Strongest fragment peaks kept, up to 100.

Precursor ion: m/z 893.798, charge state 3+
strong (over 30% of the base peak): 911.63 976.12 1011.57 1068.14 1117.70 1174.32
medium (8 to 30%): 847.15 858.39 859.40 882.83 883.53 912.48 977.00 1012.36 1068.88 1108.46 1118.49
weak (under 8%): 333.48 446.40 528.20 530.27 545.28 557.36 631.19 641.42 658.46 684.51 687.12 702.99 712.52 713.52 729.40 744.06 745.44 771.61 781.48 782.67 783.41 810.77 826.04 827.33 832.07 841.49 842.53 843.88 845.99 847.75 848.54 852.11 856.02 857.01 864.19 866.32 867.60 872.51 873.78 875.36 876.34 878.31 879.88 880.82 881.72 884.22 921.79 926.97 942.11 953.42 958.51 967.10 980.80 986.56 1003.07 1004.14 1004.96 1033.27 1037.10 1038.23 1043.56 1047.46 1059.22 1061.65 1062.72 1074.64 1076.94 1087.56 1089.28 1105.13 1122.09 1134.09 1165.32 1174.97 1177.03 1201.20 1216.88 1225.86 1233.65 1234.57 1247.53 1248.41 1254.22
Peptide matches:
* NAFIVLAEGAEEMEFVVSADILRR: very likely, 90%
Modifications: none
Formula: C119H191N31O37S
Intensity explained: 52%
Bond coverage: 9 of 23
Residues whose order the peaks leave open: N1-F3, E11-D20, I21-R24
Peak assignments: 557.36 = y4 | 847.15 = y14^2 | 882.83 = y15^2 | 911.63 = y16^2 | 976.12 = y17^2 | 1011.57 = y18^2 | 1068.14 = y19^2 | 1117.70 = y20^2 | 1174.32 = y21^2 | 545.28 = b5 | 658.46 = b6 | 729.40 = b7 | 858.39 = b8 | 986.56 = b10 | 1108.46 = y20-H2O^2 | 859.40 = b8 13C

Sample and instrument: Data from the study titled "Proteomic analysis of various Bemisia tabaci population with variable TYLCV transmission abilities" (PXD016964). The origin of the sample is Bemisia tabaci. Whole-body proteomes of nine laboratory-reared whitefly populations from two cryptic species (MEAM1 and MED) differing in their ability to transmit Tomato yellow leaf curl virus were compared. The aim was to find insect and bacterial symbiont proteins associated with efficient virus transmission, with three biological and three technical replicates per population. Enzyme: trypsin. Note that the instrument was LTQ Orbitrap Velos. MS2 resolution: low (0.5 m/z tolerance).